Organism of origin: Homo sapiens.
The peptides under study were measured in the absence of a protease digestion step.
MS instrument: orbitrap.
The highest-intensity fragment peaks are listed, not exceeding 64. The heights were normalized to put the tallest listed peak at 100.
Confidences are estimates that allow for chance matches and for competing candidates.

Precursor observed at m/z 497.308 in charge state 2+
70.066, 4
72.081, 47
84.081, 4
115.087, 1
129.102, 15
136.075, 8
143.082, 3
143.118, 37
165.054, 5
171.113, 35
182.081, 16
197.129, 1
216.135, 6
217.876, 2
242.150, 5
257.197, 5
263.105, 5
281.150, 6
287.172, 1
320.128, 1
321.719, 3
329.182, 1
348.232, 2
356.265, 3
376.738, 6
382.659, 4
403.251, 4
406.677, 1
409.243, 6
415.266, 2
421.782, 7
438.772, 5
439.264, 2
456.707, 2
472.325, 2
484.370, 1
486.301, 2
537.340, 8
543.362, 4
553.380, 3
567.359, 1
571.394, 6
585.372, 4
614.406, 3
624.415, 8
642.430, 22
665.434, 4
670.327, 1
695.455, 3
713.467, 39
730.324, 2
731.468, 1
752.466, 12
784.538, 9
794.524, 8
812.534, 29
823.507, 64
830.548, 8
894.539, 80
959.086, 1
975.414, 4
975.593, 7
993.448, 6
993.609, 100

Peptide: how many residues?
The peptide has 9 residues.

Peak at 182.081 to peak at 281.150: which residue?
Here the gap is 99.069, a match for valine (V) with its residue mass of 99.068.

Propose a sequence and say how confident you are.
VAASKKKVY - 99%

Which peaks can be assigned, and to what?
993.609 is prec | 894.539 is y8 | 823.507 is y7 | 72.081 is immonium V | 713.467 is b7 | 143.118 is a2 | 171.113 is b2 | 812.534 is b8 | 182.081 is y1 | 752.466 is y6 | 784.538 is a8 | 794.524 is b8-H2O | 537.340 is y4 | 136.075 is immonium Y | 216.135 is internal SK | 281.150 is y2 | 376.738 is y6²⁺ | 409.243 is y3 | 257.197 is internal KK | 242.150 is b3 | 438.772 is y8-H2O²⁺ | 585.372 is b6 | 84.081 is immonium K-NH3 | 665.434 is y5 | 403.251 is y7-H2O²⁺ | 695.455 is b7-H2O | 356.265 is internal KKV | 143.082 is internal AA | 348.232 is b7-H2O²⁺ | 439.264 is b5-H2O | 415.266 is internal ASKK | 472.325 is internal SKKK | 567.359 is b6-H2O | 287.172 is internal ASK | 329.182 is b4 | 115.087 is internal AA-CO